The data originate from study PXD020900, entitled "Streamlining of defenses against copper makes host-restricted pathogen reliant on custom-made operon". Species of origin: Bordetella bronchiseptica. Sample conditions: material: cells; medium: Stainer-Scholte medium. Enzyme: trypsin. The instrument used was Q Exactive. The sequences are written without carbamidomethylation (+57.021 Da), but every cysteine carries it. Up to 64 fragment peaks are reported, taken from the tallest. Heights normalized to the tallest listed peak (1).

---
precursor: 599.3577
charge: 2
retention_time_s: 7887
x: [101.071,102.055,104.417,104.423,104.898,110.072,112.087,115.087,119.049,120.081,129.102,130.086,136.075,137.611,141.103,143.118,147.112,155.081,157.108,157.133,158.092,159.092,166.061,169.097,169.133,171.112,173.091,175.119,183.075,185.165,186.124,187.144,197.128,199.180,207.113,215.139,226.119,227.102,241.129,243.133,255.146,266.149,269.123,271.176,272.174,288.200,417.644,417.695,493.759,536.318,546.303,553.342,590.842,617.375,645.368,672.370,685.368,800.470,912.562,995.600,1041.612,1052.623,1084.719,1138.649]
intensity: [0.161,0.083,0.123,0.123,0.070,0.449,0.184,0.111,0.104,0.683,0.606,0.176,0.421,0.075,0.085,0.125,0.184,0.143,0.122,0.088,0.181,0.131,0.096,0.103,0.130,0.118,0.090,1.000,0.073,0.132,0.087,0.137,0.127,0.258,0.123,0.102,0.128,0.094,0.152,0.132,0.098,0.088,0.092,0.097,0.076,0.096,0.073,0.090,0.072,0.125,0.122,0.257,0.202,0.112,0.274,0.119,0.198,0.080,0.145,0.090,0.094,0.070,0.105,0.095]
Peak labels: 175.119 is y1, 120.081 is immonium F, 645.368 is b5, 553.342 is y5, 590.842 is prec-NH3^2, 112.087 is immonium R-NH3, 158.092 is y1-NH3, 912.562 is y8, 536.318 is y5-NH3, 157.108 is y1-H2O, 546.303 is b4, 617.375 is a5, 271.176 is y2-NH3, 288.200 is y2, 1041.612 is y9, 269.123 is b2-NH3, 266.149 is int PPA, 102.055 is immonium E
First choice: RELFVPPALR (confidence 99%)
Mods: none
Molecular formula: C56H92N16O13
Precursor error: -1.8 ppm
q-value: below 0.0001
Organism: Bordetella bronchiseptica
Order taken from the database: L3-F4, P6-A8